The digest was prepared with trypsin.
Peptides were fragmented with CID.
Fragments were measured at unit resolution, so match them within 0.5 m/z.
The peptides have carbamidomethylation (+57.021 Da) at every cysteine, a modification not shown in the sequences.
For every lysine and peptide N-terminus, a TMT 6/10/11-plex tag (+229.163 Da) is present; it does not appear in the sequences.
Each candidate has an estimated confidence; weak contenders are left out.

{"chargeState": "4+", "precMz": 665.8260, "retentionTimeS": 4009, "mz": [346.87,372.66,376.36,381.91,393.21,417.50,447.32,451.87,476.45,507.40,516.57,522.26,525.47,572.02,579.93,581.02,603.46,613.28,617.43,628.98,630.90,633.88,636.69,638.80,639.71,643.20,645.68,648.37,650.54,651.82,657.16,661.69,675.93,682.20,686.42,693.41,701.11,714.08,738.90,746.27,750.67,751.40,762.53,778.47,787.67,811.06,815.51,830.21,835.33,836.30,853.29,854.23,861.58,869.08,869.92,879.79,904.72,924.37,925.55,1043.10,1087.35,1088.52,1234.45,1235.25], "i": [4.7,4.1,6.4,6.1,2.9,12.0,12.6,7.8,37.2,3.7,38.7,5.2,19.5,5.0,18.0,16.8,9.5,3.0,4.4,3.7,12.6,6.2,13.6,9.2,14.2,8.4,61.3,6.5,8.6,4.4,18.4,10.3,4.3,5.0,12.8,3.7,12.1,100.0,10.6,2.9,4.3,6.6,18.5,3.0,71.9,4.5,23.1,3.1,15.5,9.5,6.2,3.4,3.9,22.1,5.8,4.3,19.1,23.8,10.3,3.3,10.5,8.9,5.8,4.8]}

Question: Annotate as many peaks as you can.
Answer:
| m/z | ion |
|---|---|
| 376.36 | y(1) |
| 393.21 | b(1) |
| 447.32 | y(2) |
| 451.87 | y(6) 2+ |
| 476.45 | y(10) 3+ |
| 516.57 | y(7) 2+ |
| 522.26 | b(2) |
| 525.47 | y(11) 3+ |
| 579.93 | y(12) 3+ |
| 603.46 | y(13) 3+ |
| 617.43 | y(4) |
| 645.68 | y(9) 2+ |
| 661.69 | precursor-H2O 4+ |
| 686.42 | b(9) 2+ |
| 693.41 | b(4) |
| 701.11 | b(15) 3+ |
| 714.08 | y(10) 2+ |
| 738.90 | b(16) 3+ |
| 762.53 | b(17) 3+ |
| 787.67 | y(11) 2+ |
| 815.51 | b(11) 2+ |
| 835.33 | b(5)-H2O |
| 836.30 | b(5)-H2O iso1 |
| 853.29 | b(5) |
| 854.23 | b(5) iso1 |
| 869.08 | y(12) 2+ |
| 879.79 | b(12) 2+ |
| 904.72 | y(13) 2+ |
| 924.37 | b(6) |
| 925.55 | b(6) iso1 |
| 1087.35 | b(7) |
| 1088.52 | b(7) iso1 |
| 1234.45 | b(8) |

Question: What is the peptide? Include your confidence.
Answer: YENGCAYFHEEEREGLAK (high, 99%)

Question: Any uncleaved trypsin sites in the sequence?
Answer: Total missed: 1 (after R13).

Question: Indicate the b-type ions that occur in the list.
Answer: b1, b2, b4, b5, b6, b7, b8, b9, b11, b12, b15, b16 and b17.

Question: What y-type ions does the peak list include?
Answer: y1, y2, y4, y6, y7, y9, y10, y11, y12 and y13.

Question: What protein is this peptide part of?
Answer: Pyridoxal-dependent decarboxylase domain-containing protein 1 (Pdxdc1, Q99K01), residues 131 to 148.